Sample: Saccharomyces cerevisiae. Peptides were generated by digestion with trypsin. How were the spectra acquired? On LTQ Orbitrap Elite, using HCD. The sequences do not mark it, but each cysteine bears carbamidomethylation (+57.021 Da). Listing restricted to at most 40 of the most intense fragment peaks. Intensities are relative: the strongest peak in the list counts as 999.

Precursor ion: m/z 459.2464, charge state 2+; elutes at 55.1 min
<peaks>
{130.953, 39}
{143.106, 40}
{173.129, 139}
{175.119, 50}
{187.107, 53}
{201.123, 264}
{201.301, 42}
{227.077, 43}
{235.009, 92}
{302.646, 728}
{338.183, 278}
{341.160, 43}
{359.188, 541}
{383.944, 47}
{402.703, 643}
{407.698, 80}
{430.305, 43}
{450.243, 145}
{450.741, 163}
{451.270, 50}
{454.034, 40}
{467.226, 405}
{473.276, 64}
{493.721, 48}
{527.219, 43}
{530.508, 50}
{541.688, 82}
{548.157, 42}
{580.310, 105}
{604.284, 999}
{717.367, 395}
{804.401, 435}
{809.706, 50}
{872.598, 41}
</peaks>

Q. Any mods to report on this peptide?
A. No modification to report.

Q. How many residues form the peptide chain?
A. Length: 7 residues.

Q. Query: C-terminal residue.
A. R (arginine).

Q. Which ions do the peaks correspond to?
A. 173.129 a2, 175.119 y1, 201.123 b2, 302.646 y4 2+, 338.183 y2, 359.188 y5 2+, 402.703 y6 2+, 450.243 precursor-H2O 2+, 450.741 precursor-H2O 2+ 13C, 451.270 b4, 467.226 y3, 580.310 b5, 604.284 y4, 717.367 y5, 804.401 y6

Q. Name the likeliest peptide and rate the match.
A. LSIHEYR
Probability: 99%

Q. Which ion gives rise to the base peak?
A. m/z 604.284 is assigned as y4, that is, the last 4 residues (HEYR), charge 1+.

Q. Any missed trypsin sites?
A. Zero missed sites.